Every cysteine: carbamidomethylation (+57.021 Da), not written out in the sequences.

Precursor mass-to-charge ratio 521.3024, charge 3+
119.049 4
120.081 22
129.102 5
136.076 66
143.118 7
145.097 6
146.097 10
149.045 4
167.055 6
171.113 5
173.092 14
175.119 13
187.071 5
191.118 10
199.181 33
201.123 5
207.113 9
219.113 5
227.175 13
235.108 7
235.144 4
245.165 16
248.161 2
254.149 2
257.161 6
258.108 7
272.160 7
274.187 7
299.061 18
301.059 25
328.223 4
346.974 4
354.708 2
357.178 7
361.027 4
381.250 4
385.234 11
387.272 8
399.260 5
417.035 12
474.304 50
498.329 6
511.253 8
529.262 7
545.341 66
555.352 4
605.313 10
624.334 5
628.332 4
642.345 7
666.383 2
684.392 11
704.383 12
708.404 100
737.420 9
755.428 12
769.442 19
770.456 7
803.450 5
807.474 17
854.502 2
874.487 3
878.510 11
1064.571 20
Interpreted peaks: 175.119: y1 | 274.187: y2 | 387.272: y3 | 474.304: y4 | 545.341: y5 | 708.404: y6 | 354.708: y6^2 | 807.474: y7 | 878.510: y8 | 1064.571: y10 | 227.175: b2 | 328.223: b3 | 399.260: b4 | 498.329: b5 | 555.352: b6 | 684.392: b7 | 755.428: b8 | 854.502: b9 | 257.161: y2-17 | 381.250: b4-18 | 666.383: b7-18 | 737.420: b8-18 | 199.181: a2 | 143.118: int(AV-28) | 145.097: int(TA-28) | 171.113: int(AV) | 173.092: int(TA) | 187.071: int(GE) | 201.123: int(SI) | 207.113: int(YA-28) | 235.108: int(YA) | 254.149: int(TAV-18) | 258.108: int(GEA) | 272.160: int(TAV) | 357.178: int(AVGE) | 136.076: immonium Y
Interpretation: IITAVGEAVYASIVR
Posterior probability: 0.99
Modifications: none
Precursor mass error: -1.4 ppm
Intensity explained: 69%
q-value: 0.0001
Protein match: Uncharacterized protein (EHO51_13475, A0A3G8M985)
Position in protein: 166-180
Order not shown by the fragments: none
Looks chimeric with: AFEIGAPAVVEEVTK/3 at m/z 520.62, with 219.113: b2 | 248.161: y2 | 605.313: y5 | 704.383: y6 | 803.450: y7 | 874.487: y8

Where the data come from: Organism: Methylocystis hydrogenophila. Sample details: strain: SC2; material: cells. Proteins were digested with trypsin. MS instrument: Q Exactive.